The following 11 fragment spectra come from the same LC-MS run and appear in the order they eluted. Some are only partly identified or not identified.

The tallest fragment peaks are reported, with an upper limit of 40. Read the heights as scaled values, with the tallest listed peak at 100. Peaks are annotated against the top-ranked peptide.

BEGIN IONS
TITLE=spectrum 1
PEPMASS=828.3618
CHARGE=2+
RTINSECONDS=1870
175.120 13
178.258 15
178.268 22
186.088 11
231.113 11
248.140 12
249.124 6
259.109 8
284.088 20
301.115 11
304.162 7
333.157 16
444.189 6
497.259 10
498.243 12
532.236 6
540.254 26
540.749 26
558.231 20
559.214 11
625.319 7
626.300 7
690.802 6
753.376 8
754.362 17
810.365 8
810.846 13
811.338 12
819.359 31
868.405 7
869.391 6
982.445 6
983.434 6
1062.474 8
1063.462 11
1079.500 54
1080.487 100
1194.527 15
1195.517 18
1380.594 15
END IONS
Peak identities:
y1 +R: 175.120
y2 +Q(+0.98): 304.162
y4 +GH: 498.243
y5 +Q: 626.300
y6 +Q: 754.362
y7 +D: 869.391
y8 +N: 983.434
y9 +P: 1080.487
y9²⁺: 540.749
y10 +D: 1195.517
y12 +GQ: 1380.594
y12²⁺: 690.802
b3 +QFG: 333.157
y9-H2O: 1062.474
y9-NH3: 1063.462
y9-NH3²⁺: 532.236
b2-NH3: 259.109
b4-NH3: 444.189
b5-H2O: 558.231
b5-NH3: 559.214
a2: 248.140
parent-H2O²⁺: 819.359
internal GQ: 186.088
internal GQD: 301.115
ID: QFGQDPNDQQGHQ(+0.98)R - leaning, 80% or QFGQDPNDQ(+0.98)QGHQR - doubtful, 10% or QFGQDPNDQQ(+0.98)GHQR - doubtful, 5%
Source protein: Probable periplasmic serine endoprotease DegP-like (degPch2, Q2KAN8)

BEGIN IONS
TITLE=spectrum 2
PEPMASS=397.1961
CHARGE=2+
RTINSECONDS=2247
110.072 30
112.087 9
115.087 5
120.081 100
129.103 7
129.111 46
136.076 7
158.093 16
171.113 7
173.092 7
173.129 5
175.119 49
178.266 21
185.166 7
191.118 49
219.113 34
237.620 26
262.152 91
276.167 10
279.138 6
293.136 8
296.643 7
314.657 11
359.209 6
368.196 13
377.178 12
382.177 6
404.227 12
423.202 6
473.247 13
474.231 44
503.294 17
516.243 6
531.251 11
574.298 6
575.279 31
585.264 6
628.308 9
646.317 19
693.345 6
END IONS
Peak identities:
y1 +R: 175.119
y2 +S: 262.152
y3 +N(+0.98): 377.178
y4 +P: 474.231
y4²⁺: 237.620
y5 +T: 575.279
y6 +A: 646.317
b2 +FA: 219.113
y1-NH3: 158.093
y5-H2O²⁺: 279.138
y6-H2O: 628.308
y6-H2O²⁺: 314.657
a2: 191.118
internal AT: 173.092
imm(R-NH3): 112.087
imm(F): 120.081
ID: FATPN(+0.98)SR - confident, 99%
PTMs: deamidation on N5; Error: +1.3 ppm; Source protein: ATP-dependent Clp protease proteolytic subunit 2 (clpP2, Q2K9U7)

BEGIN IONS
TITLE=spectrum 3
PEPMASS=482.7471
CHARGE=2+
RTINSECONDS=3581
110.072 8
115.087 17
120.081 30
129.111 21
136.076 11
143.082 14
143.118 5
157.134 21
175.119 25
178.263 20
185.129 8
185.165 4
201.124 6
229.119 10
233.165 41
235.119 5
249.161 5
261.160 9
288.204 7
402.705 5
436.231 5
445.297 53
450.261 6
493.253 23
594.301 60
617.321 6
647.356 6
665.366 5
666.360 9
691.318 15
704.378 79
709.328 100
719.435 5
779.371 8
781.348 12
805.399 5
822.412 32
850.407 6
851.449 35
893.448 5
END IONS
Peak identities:
y1 +R: 175.119
y3 +FN: 436.231
y4 +G: 493.253
y5 +T: 594.301
y6 +D: 709.328
y7 +I: 822.412
y8 +A: 893.448
b2 +AA: 143.082
y6-H2O: 691.318
y7-H2O²⁺: 402.705
a2: 115.087
internal AI-CO: 157.134
internal AI: 185.129
internal ID-CO: 201.124
internal ID: 229.119
imm(F): 120.081
ID: AAIDTGFNR - confident, 99%
PTMs: none; Error: +2.3 ppm; Source protein: Multifunctional fusion protein (secD1, Q2KCI9)

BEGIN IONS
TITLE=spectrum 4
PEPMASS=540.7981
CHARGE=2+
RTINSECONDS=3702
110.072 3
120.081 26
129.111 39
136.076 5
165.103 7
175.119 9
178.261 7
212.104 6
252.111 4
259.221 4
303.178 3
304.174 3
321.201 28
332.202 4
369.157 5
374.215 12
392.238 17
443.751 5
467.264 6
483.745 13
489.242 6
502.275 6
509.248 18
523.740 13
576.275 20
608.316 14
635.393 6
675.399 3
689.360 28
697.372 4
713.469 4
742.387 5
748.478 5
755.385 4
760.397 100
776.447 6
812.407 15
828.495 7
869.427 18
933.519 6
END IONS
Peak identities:
y1 +R: 175.119
y7: 713.469
y8 +D: 828.495
imm(H): 110.072
ID: DHDAALAVLR - doubtful, 35%

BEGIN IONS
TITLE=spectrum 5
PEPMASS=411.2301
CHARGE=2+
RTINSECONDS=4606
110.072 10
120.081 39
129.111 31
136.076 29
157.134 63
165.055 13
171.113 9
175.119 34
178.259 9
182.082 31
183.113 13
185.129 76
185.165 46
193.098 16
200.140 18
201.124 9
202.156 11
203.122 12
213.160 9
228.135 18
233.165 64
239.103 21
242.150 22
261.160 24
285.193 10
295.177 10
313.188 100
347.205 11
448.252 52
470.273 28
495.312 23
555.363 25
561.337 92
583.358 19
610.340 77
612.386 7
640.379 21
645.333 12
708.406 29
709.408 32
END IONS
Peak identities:
y1 +Y: 182.082
y2 +G: 239.103
b4: 470.273
b5 +L: 583.358
b6 +G: 640.379
a5: 555.363
a6: 612.386
imm(Y): 136.076
ID: RLEALGY - doubtful, 30%

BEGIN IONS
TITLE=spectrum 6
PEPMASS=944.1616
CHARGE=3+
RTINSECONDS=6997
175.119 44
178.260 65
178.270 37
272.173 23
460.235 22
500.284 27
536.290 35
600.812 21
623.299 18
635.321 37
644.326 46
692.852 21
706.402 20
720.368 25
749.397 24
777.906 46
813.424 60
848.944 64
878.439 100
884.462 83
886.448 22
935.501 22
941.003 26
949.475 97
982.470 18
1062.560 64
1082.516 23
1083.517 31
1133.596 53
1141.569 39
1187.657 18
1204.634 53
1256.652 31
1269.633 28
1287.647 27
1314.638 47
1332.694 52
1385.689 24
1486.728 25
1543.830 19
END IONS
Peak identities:
y1 +R: 175.119
y4 +PID: 500.284
y6 +GY: 720.368
y8 +GT: 878.439
y9 +A: 949.475
y10 +L: 1062.560
y11 +A: 1133.596
y12 +A: 1204.634
y14 +GA: 1332.694
b6: 706.402
b9²⁺ +HLD: 536.290
b10²⁺ +E: 600.812
b11 +S: 1287.647
b11²⁺: 644.326
b12²⁺ +P: 692.852
b13²⁺ +I: 749.397
b14²⁺ +G: 777.906
b15²⁺ +A: 813.424
b16²⁺ +A: 848.944
b17²⁺ +A: 884.462
b18²⁺ +L: 941.003
b11-H2O: 1269.633
b11-H2O²⁺: 635.321
ID: VRHAIEHLDESPIGAAALAGTGYPIDR isolated at M+1 - confident, 99%
PTMs: none; Source protein: Argininosuccinate lyase (argH, Q2K3P2)

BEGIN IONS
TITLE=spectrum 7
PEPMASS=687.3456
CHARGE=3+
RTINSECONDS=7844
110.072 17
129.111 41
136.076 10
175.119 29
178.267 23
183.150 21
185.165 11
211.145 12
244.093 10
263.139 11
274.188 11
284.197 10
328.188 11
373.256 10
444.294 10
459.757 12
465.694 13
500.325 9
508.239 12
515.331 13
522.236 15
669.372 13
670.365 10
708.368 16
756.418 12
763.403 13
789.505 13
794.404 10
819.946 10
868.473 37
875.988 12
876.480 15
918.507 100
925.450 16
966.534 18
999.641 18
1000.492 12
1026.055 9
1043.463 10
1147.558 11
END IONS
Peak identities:
y1 +R: 175.119
y6: 708.368
y8 +PL: 918.507
y8²⁺: 459.757
y16²⁺: 925.450
b2 +LP: 211.145
b9: 1043.463
b9²⁺: 522.236
a2: 183.150
a3: 284.197
imm(H): 110.072
imm(Y): 136.076
ID: LPTGYMQ(+0.98)NHVPLGLYAER - doubtful, 35% or LPTGYMQN(+0.98)HVPLGLYAER - doubtful, 30%

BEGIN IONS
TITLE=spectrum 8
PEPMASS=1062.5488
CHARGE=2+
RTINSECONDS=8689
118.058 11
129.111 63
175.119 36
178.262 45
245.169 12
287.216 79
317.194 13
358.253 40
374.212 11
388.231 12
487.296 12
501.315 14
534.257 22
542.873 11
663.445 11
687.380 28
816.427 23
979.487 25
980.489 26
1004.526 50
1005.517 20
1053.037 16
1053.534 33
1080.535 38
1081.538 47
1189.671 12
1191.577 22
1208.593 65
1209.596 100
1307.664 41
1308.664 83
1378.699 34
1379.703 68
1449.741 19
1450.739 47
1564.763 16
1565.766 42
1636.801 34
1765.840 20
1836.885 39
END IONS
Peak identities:
y1 +R: 175.119
y18²⁺: 1004.526
parent-H2O²⁺: 1053.037
parent-NH3²⁺: 1053.534
ID: DRHAMYFATLGVVASSIER isolated at M+1 - tentative, 60%

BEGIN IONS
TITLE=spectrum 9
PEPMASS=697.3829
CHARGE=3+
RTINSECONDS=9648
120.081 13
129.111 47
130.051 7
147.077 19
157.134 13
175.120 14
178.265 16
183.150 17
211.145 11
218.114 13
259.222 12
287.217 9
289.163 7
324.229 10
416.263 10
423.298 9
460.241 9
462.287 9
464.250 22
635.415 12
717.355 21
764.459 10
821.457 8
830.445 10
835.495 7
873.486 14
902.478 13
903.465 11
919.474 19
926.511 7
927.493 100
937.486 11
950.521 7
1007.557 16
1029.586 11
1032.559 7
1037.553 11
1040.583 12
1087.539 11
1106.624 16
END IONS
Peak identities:
y1 +R: 175.120
y17²⁺: 903.465
y19-H2O²⁺: 1007.557
ID: GLIDAAAALQHLTGEPNLER isolated at M+1 - tentative, 45% or QTPINAVGLQAHFRPGLDR - doubtful, 10%

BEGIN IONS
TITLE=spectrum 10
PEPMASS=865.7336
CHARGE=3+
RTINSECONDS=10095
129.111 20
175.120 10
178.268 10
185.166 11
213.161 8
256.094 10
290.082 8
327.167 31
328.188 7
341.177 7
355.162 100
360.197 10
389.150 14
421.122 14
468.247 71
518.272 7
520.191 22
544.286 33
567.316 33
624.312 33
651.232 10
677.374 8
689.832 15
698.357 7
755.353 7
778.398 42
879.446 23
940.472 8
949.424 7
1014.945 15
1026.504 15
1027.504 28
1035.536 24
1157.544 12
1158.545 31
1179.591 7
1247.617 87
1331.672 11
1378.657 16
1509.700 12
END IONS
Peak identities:
y1 +R: 175.120
y3 +NA: 360.197
y5 +PS: 544.286
y6²⁺ +H: 341.177
y7 +P: 778.398
y8 +T: 879.446
y10 +GV: 1035.536
y10²⁺: 518.272
y12 +PD: 1247.617
y12²⁺: 624.312
y13 +M: 1378.657
y13²⁺: 689.832
y14 +M: 1509.700
y14²⁺: 755.353
y17²⁺ +C(+57.02)EV: 949.424
y18²⁺ +M: 1014.945
b3 +TN(-17.03)G: 256.094
b4 +V: 355.162
b5 +L: 468.247
b6 +V: 567.316
b7 +M: 698.357
a4: 327.167
internal VL-CO: 185.166
internal VL: 213.161
internal C(+57.02)E: 290.082
internal C(+57.02)EV: 389.150
internal MC(+57.02)E: 421.122
internal VMC(+57.02)E: 520.191
ID: TN(-17.03)GVLVMC(+57.02)EVMMPDGVTPHPSNAR - leaning, 70%

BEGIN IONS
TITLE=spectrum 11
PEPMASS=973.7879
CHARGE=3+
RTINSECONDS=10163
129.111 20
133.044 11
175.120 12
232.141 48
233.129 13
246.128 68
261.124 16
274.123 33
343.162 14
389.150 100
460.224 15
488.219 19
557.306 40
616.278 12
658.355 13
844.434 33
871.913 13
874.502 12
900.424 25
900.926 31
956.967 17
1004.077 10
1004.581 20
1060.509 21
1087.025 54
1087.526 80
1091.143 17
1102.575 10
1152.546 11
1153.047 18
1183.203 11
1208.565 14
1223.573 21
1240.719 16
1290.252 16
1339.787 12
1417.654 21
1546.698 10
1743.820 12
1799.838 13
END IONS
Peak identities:
y1 +R: 175.120
y2 +G: 232.141
y5 +PLD: 557.306
y6 +T: 658.355
y7 +W: 844.434
y9 +TD: 1060.509
y10 +Y: 1223.573
y12 +GH: 1417.654
y13 +E: 1546.698
y15²⁺ +PV: 871.913
y16 +G: 1799.838
y16²⁺: 900.424
y17²⁺ +L: 956.967
y19²⁺ +PY: 1087.025
y20²⁺ +M: 1152.546
b2 +C(+57.02)L: 274.123
b3 +D: 389.150
b4 +V: 488.219
b5 +Q: 616.278
a1: 133.044
a2: 246.128
a4: 460.224
internal PY-CO: 233.129
internal PY: 261.124
internal DVQ: 343.162
y16²⁺+i: 900.926
y19²⁺+i: 1087.526
y20²⁺+i: 1153.047
ID: C(+57.02)LDVQMPYLGPVEGHYTDWTPLDGR - confident, 99%
PTMs: carbamidomethylation on C1; Error: +1.8 ppm; Source protein: Homospermidine synthase protein (hss, Q2K4C7)

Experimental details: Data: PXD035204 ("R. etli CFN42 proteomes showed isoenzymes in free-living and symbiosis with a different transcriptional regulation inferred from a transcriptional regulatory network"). Derived from Rhizobium etli CFN 42. Sample conditions: strain: CFN42; material: free-living cells; setting: free-living culture; time: 6 h growth; medium: minimal medium with ammonium chloride and succinate. Proteolysis: trypsin. Fragmentation: HCD; instrument: LTQ.